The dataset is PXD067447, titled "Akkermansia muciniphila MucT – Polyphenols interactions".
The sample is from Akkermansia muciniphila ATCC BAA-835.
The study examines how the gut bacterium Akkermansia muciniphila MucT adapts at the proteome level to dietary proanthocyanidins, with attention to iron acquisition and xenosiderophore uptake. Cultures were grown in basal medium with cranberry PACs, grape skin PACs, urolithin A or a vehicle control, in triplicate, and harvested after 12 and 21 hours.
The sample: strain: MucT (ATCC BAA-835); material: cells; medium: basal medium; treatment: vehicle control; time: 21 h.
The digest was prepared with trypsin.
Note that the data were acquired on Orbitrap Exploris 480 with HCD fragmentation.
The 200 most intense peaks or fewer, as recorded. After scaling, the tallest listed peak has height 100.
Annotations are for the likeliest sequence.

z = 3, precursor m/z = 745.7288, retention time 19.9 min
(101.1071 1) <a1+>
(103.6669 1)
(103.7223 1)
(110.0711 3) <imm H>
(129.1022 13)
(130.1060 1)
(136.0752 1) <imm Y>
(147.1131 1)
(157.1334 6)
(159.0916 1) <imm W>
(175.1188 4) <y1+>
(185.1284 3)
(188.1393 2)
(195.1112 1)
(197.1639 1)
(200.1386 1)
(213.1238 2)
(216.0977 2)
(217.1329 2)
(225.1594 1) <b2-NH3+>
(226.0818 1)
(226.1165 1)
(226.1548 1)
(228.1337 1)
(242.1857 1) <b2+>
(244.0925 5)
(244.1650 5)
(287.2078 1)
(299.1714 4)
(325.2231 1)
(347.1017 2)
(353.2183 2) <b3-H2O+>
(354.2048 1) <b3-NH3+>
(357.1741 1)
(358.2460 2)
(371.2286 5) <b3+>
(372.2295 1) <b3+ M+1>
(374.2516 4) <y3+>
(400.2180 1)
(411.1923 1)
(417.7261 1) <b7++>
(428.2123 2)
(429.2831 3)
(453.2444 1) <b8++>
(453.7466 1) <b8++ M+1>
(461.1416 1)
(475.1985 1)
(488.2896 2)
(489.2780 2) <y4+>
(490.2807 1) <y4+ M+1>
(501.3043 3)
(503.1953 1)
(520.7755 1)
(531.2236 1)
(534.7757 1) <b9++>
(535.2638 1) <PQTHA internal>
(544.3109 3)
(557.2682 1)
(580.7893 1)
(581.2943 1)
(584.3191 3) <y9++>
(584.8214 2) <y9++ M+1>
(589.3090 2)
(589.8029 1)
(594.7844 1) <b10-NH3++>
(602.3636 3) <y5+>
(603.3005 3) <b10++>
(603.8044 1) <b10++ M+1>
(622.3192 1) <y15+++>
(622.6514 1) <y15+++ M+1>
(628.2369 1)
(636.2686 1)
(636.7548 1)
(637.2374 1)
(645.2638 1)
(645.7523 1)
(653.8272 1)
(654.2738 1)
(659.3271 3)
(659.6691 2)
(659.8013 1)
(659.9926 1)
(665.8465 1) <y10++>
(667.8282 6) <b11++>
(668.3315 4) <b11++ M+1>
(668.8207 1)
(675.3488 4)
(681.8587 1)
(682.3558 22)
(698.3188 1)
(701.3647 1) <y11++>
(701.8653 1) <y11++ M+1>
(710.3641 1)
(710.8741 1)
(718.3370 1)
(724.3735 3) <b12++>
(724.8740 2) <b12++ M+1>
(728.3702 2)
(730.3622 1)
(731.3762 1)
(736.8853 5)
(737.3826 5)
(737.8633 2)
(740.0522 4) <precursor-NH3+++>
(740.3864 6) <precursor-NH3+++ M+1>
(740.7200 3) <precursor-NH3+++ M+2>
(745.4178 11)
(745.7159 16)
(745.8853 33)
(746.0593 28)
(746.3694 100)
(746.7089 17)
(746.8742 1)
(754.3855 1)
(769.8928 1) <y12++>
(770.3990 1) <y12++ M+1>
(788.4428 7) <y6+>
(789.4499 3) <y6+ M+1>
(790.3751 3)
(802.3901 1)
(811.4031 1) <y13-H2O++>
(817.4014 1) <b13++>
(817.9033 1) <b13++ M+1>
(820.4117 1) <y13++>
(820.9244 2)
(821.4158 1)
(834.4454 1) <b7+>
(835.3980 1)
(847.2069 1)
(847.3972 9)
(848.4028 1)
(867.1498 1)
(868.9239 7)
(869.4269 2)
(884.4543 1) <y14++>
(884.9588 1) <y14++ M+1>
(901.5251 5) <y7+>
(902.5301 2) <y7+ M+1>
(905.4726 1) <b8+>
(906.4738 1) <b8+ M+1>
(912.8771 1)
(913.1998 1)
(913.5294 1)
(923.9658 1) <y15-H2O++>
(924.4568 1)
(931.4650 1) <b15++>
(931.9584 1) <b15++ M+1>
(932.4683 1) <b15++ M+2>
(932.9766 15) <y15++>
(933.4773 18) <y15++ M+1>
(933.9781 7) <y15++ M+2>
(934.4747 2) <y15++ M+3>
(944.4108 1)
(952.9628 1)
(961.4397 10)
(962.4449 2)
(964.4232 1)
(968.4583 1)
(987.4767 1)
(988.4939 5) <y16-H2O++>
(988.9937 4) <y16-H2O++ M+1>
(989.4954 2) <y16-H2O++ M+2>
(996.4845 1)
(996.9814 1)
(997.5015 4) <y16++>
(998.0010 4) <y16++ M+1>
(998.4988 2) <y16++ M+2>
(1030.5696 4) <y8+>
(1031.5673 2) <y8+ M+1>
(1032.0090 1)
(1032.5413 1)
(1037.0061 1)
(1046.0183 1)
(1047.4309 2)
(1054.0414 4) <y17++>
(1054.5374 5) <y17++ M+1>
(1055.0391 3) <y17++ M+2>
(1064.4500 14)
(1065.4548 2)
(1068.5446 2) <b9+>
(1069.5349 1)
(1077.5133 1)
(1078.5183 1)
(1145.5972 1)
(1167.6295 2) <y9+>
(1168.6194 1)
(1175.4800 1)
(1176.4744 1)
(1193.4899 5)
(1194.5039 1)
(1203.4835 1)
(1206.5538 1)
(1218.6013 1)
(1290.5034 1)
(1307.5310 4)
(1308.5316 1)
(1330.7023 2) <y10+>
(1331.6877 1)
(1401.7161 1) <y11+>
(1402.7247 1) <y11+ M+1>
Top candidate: KLEPQTHAYHEIWLDAKR (confident)
Share of listed intensity explained: 31%
Taxon: Akkermansia muciniphila
Observed mass: 2234.165 Da